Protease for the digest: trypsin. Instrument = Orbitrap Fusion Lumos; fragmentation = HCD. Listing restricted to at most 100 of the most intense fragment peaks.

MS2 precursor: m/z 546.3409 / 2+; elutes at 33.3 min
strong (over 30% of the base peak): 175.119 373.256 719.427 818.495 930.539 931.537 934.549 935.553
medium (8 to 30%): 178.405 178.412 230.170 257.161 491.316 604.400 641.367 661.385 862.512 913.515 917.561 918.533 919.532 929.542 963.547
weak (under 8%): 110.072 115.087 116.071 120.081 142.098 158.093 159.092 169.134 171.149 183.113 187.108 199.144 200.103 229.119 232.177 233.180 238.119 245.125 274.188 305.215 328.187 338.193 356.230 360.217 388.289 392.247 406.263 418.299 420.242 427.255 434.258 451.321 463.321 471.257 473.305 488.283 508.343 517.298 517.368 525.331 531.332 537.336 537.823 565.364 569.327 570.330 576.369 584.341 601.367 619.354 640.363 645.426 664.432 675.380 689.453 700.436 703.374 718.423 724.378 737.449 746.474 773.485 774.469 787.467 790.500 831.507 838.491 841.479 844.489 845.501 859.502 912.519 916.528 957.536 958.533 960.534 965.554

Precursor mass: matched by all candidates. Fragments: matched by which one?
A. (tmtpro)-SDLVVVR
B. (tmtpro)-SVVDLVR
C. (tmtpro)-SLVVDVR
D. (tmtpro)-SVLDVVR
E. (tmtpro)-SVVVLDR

Option D: (tmtpro)-SVLDVVR. Compare the matched b and y ions: 8 for A, 8 for B, 8 for C, 12 for D and 7 for E.

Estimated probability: 99%
Annotated peaks: y1+ +R at 175.119, y2+ +V at 274.188, y3+ +V at 373.256, y4+ +D at 488.283, y5+ +L at 601.367, y6+ +V at 700.436, b1+ +(tmtpro)-S at 392.247, b2+ +V at 491.316, b3+ +L at 604.400, b4+ +D at 719.427, b5+ +V at 818.495, b6+ +V at 917.561, y1-NH3+ at 158.093, y2-NH3+ at 257.161, y3-NH3+ at 356.230, y4-NH3+ at 471.257, y5-NH3+ at 584.341, b2-H2O+ at 473.305, a2+ at 463.321, a5+ at 790.500, precursor-H2O++ at 537.336, precursor-NH3++ at 537.823, VLD internal at 328.187, VLDV internal at 427.255, tag ion at 305.215